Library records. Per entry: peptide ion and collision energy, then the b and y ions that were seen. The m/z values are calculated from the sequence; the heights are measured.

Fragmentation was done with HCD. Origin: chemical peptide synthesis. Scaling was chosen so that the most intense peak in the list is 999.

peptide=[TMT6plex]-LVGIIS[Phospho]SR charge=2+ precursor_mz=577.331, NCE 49
175.119 500 y1
262.151 200 y2
343.254 729 b1
442.323 290 b2
499.344 999 b3
612.428 230 b4
725.512 10 b5

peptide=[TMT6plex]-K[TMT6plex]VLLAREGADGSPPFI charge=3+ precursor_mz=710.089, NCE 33
132.102 40 y1
279.170 40 y2
294.218 20 b1 2+
343.752 20 b2 2+
376.223 130 y3
400.294 40 b3 2+
456.836 20 b4 2+
473.276 699 y4
587.428 10 b1
634.926 20 b7 2+
698.956 20 b9 2+
756.469 160 b10 2+
784.980 90 b11 2+
828.496 999 b12 2+
877.022 30 b13 2+
999.083 80 b15 2+

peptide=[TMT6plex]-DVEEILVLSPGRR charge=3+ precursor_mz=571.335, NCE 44
175.119 490 y1
243.151 110 y4 2+
286.667 90 y5 2+
331.220 20 y2
343.209 50 y6 2+
345.197 140 b1
388.242 10 y3
392.743 60 y7 2+
444.266 160 b2
449.285 40 y8 2+
485.294 130 y4
505.827 30 y9 2+
570.348 20 y10 2+
572.326 150 y5
573.308 380 b3
634.870 10 y11 2+
684.404 40 y12 2+
685.410 140 y6
702.351 999 b4
769.443 20 b12 2+
784.479 60 y7
815.435 450 b5
897.563 20 y8
928.519 180 b6
1027.587 30 b7